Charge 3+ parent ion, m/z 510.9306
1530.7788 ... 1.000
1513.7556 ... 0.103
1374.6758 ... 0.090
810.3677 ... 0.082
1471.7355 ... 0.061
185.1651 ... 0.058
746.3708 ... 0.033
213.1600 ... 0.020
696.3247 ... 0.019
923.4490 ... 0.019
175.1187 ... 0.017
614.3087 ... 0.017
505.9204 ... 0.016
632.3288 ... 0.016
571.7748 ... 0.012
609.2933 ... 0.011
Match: RPSSWREENITR
Posterior probability: 90%
Calculated mass: 1529.7699 Da
Mass error: +0.1 ppm
Explained intensity: 73%
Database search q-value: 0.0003
Measured neutral mass: 1529.770 Da
Explained peaks:
y1: 175.1187
y5: 632.3288
y11: 1374.6758
b5: 614.3087
b9 2+: 571.7748
parent: 1530.7788

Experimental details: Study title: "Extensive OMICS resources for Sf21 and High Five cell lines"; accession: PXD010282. Species listed for the study: Spodoptera frugiperda and Trichoplusia ni. Sample conditions: strain: High Five; material: cells; extract: tryptic peptides, high pH reversed-phase prefractionated; method: MaxQuant Andromeda peak list, HCD FTMS. Cleaved with trypsin. Where isotope peaks gave a fragment's charge, it was converted to its singly charged m/z.